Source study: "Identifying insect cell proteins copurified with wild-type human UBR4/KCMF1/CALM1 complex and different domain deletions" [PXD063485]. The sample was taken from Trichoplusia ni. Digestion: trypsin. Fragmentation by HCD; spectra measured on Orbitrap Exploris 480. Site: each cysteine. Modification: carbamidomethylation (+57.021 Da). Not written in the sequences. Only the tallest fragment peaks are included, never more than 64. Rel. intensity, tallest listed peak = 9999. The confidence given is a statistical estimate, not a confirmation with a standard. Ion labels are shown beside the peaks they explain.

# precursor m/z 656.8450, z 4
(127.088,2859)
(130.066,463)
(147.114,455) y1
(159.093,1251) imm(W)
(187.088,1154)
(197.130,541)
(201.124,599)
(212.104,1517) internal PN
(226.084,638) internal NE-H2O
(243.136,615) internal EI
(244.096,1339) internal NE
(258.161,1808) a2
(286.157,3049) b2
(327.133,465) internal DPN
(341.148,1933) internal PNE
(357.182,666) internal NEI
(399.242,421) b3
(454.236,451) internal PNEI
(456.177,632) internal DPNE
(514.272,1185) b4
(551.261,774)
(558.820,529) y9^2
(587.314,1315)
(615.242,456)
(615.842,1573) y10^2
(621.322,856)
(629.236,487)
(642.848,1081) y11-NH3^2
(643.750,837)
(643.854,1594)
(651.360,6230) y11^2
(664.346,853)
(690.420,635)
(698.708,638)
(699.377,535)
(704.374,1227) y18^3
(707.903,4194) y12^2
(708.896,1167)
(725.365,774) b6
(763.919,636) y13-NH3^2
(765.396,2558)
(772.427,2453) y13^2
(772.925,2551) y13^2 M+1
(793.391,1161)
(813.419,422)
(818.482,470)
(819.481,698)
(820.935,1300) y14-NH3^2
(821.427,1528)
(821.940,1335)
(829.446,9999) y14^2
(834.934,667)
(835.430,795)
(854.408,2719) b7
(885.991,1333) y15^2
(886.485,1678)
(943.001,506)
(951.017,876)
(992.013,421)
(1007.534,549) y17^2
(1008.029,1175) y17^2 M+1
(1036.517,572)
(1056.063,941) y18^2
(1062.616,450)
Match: VWLDPNEINEIANTNSRQNIRK (confident, 99%)
Calculated monoisotopic mass: 2623.3467 Da; Matched intensity: 65%; Organism: Trichoplusia ni; Residues the ladder does not order: V1-W2, T14-R21